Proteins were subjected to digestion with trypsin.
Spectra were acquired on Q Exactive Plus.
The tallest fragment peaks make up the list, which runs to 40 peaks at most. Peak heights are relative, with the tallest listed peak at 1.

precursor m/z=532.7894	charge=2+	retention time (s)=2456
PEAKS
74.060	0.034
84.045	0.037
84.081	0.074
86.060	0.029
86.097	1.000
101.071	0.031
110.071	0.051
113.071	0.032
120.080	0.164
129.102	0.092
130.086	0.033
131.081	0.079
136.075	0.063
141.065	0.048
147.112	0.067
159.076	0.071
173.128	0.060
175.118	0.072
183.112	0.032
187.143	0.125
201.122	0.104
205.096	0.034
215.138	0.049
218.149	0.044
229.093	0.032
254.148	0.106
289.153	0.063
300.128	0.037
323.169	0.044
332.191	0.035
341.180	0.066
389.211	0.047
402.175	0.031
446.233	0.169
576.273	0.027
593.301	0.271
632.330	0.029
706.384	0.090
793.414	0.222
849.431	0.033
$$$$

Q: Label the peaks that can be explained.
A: 74.060 = T immonium | 84.081 = K-NH3 immonium | 86.097 = L/I immonium | 120.080 = F immonium | 129.102 = y1-H2O | 130.086 = y1-NH3 | 131.081 = a2 | 141.065 = b2-H2O | 147.112 = y1 | 159.076 = b2 | 187.143 = int(TI-CO) | 201.122 = y2-NH3 | 205.096 = int(FG) | 215.138 = int(TI) | 218.149 = y2 | 229.093 = int(GGN) | 254.148 = b3-H2O | 300.128 = int(GGNA) | 332.191 = y3 | 341.180 = b4-H2O | 389.211 = y4 | 446.233 = y5 | 576.273 = y6-NH3 | 593.301 = y6 | 706.384 = y7 | 793.414 = y8

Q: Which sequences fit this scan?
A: {"GTISLFGGNAK": "99%"}

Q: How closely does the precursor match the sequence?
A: The error is -1.8 ppm, given a calculated m/z of 532.7904.

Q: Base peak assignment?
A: The m/z 86.097 peak is L/I immonium, meaning the immonium ion of leucine or isoleucine.

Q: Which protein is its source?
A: Cathepsin propeptide inhibitor domain-containing protein (PTTT1_LOCUS478, A0A8J9SWT6), residues 513 to 523.